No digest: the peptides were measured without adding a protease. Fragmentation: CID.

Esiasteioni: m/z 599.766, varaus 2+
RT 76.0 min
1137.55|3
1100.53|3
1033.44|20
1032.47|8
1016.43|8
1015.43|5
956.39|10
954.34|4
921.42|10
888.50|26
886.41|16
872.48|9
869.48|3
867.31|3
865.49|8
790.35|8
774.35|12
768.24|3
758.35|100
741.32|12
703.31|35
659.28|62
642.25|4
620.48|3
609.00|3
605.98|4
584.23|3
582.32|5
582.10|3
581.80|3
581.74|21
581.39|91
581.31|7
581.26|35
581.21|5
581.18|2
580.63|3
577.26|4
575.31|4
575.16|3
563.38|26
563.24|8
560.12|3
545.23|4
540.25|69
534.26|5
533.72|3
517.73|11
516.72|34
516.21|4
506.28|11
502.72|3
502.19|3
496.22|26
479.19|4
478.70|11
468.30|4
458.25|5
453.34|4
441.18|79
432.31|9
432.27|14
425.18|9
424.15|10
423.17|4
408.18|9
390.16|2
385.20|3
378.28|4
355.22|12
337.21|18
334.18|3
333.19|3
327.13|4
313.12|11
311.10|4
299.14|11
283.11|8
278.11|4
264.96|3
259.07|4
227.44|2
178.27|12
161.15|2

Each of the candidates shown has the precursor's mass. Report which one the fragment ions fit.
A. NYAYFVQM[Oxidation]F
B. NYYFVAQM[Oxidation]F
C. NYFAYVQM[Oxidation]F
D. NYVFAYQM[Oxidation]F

C - NYFAYVQM[Oxidation]F. Tally of matched b and y ions: 9 for A, 7 for B, 13 for C and 7 for D.

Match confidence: very strong
Annotated peaks: b6 = 758.35; y3 = 441.18; y4 = 540.25; b5 = 659.28; y5 = 703.31; b4 = 496.22; b8 = 1033.44; b7 = 886.41; y6 = 774.35; b6-17 = 741.32; y2 = 313.12; y7 = 921.42; y3-17 = 424.15; b3 = 425.18; b8-18 = 1015.43; b2 = 278.11; y3-18 = 423.17; b5-17 = 642.25; b4-17 = 479.19; int. AYV = 334.18